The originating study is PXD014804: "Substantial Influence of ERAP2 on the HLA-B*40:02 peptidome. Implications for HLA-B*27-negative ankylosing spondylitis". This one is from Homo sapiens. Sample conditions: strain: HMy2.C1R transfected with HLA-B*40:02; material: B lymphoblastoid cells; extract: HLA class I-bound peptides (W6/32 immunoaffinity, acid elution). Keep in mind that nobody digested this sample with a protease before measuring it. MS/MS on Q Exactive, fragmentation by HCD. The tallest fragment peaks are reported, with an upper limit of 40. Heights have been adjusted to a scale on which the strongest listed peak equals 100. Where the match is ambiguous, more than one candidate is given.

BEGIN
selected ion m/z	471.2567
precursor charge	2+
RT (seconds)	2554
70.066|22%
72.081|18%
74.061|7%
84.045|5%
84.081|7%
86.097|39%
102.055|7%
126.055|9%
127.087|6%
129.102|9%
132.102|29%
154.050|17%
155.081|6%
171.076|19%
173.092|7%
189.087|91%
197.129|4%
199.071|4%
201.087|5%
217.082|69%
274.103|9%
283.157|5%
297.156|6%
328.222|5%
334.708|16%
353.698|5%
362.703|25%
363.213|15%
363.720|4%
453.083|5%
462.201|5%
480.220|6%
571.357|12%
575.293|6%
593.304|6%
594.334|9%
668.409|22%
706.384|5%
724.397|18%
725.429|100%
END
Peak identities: 132.102 (y1 +L), 328.222 (y3 +PV), 571.357 (y5 +SR), 668.409 (y6 +P), 334.708 (y6(2+)), 725.429 (y7 +G), 217.082 (b2 +SE), 274.103 (b3 +G), 199.071 (b2-18), 189.087 (a2), 127.087 (internal-GP-28), 155.081 (internal-GP), 197.129 (internal-PV), 70.066 (imm. P), 72.081 (imm. V), 84.045 (imm. E-18), 86.097 (imm. L/I), 102.055 (imm. E)
Likeliest peptide: SEGPSRPVL [firm, 99%]
PTMs: none; Theoretical neutral mass: 940.4978 Da; Error: +1.1 ppm; Bond coverage: 5 of 8; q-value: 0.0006; Protein: E3 SUMO-protein ligase KIAA1586 (KIAA1586, Q9HCI6); Position in protein: 35-43; Measured neutral mass: 940.499 Da; Stretches of unproven order: S1-E2, S5-R6, P7-V8